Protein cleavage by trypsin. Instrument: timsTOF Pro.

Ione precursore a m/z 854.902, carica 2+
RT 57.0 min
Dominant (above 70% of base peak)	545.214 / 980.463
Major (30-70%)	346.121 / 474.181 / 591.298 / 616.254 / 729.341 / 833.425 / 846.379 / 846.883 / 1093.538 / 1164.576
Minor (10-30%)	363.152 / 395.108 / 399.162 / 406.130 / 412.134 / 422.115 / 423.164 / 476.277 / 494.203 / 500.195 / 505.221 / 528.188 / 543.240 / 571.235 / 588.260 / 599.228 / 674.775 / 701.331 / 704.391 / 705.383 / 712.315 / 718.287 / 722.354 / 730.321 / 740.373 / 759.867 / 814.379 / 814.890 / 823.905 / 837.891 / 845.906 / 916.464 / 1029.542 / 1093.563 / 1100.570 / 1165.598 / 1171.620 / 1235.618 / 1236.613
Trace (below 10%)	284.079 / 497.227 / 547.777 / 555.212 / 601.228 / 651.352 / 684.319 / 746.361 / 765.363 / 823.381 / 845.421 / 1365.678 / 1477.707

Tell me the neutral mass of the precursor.
The calculation (m/z − 1.00728) × 2 returns 1707.789 Da.

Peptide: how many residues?
Residue count: 15.

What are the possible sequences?
1) C[Propionamide]GNQAAIM[Oxidation]ELDDTLK, 0.99

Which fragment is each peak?
mz,ion
346.121,b3
474.181,b4
476.277,y4
528.188,b5-NH3
545.214,b5
588.260,a6
591.298,y5
599.228,b6-NH3
616.254,b6
704.391,y6
712.315,b7-NH3
729.341,b7
833.425,y7
845.906,p-H2O^2+
846.379,p-NH3^2+
846.883,p-NH3^2+ iso1
916.464,y8-CH4SO
980.463,y8
1029.542,y9-CH4SO
1093.538,y9
1164.576,y10
1171.620,y11-CH4SO
1235.618,y11
1236.613,y11 iso1
1477.707,y13

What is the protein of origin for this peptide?
Serine/threonine-protein phosphatase 2A catalytic subunit alpha isoform (PPP2CA, P67775), residues 269 to 283 (shared; other genes: 1).

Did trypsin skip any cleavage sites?
No site was missed.